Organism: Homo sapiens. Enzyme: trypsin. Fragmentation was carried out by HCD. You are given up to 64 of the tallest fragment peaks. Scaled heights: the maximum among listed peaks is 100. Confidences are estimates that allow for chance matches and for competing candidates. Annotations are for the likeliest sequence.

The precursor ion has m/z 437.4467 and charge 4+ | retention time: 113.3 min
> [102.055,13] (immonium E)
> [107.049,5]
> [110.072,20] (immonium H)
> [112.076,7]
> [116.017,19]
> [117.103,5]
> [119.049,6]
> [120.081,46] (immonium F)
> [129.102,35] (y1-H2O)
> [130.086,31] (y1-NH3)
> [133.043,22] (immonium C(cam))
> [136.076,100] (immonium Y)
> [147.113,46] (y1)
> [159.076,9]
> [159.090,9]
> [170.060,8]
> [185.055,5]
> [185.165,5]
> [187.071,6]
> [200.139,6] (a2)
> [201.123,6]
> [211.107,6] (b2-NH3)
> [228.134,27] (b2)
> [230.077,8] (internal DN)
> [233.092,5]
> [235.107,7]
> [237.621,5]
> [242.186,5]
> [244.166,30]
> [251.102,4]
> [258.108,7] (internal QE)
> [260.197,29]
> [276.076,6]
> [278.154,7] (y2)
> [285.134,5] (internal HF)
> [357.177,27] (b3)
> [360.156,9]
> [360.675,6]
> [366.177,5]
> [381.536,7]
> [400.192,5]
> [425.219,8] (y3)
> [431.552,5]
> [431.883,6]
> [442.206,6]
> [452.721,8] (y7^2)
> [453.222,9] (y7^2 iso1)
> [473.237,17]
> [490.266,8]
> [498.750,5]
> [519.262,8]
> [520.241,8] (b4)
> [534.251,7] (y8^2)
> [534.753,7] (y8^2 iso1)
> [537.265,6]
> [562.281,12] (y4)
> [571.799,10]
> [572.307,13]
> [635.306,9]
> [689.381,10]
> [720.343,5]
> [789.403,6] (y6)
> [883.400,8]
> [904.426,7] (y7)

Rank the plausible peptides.
VQEYC[+57.0215]YDNIHFMK, secure

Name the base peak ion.
m/z: 136.076 | Ion: immonium Y | Description: the immonium ion of tyrosine

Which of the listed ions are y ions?
y1, y2, y3, y4, y6, y7 and y8.